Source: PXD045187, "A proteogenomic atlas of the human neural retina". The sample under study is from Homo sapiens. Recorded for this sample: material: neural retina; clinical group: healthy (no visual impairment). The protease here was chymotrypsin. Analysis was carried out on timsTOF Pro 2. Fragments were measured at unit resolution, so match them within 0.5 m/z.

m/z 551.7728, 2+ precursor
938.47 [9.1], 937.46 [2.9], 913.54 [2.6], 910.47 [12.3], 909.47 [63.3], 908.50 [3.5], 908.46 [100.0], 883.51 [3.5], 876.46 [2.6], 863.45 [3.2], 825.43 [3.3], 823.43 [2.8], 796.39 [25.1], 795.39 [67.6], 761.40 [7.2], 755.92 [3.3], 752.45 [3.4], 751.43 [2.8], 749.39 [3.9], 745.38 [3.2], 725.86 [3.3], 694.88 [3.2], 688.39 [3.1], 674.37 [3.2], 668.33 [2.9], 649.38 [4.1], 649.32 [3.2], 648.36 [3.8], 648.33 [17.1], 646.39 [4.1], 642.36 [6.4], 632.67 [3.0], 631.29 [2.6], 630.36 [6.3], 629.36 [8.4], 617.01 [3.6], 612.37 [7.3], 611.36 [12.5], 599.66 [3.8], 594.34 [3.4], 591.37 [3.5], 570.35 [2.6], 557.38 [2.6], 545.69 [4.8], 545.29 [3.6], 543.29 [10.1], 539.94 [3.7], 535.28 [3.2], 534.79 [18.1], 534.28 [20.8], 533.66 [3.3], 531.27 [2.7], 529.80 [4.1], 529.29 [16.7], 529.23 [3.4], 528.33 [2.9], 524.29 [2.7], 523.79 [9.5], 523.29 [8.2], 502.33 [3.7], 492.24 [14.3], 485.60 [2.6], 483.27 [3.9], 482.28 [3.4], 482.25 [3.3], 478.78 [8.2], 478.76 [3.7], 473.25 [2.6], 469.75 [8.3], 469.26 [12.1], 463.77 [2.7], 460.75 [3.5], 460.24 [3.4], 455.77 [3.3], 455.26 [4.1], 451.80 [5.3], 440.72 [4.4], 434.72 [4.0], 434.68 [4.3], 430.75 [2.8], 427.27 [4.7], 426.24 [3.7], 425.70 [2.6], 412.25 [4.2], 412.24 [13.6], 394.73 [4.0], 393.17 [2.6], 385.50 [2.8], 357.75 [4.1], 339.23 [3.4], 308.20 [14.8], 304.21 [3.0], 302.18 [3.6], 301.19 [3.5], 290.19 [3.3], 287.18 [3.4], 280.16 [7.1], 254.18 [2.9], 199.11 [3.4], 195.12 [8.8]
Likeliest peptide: GHLFRPDNF
Estimated probability: 0.99
Molecular formula: C51H71N15O13
Fragment matches: 195.12 b2, 290.19 b3-H2O, 308.20 b3, 412.24 b7(2+), 455.26 b4, 469.26 b8(2+), 492.24 y4, 523.29 y8(2+), 594.34 b5-NH3, 611.36 b5, 648.33 y5, 795.39 y6, 796.39 y6+i, 823.43 b7, 908.46 y7, 937.46 b8